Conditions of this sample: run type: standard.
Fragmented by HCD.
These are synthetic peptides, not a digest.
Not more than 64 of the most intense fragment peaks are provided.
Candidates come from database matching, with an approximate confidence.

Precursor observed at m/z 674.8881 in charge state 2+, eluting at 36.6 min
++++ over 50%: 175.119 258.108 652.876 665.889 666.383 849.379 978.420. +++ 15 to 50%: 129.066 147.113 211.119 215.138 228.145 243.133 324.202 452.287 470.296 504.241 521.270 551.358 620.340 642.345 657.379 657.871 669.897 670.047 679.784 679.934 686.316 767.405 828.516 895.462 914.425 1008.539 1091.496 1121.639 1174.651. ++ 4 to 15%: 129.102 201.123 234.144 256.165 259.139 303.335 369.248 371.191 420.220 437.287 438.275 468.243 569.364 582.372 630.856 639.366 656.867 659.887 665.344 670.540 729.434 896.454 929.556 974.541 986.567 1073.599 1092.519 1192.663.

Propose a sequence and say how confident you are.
{"ARLLQFVTGSTR": "confident"}

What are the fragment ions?
y1 (175.119), int(VT) (201.123), b2-NH3 (211.119), b2 (228.145), y2-NH3 (259.139), b3-NH3 (324.202), y4 (420.220), b4-NH3 (437.287), y5-NH3 (504.241), y5 (521.270), b5 (582.372), y6 (620.340), y11-NH3^2 (630.856), y11^2 (639.366), parent-H2O^2 (665.889), parent-NH3^2 (666.383), b6 (729.434), y7 (767.405), b7 (828.516), y8 (895.462), b8 (929.556), b9 (986.567), y9 (1008.539), b10 (1073.599), y10 (1121.639), b11 (1174.651)

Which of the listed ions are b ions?
b2, b5, b6, b7, b8, b9, b10 and b11.

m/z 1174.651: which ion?
m/z 1174.651 corresponds to b11, i.e. the first 11 residues (ARLLQFVTGST), charge 1+.

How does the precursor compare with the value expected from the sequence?
Computed m/z 674.8884, giving -0.5 ppm error.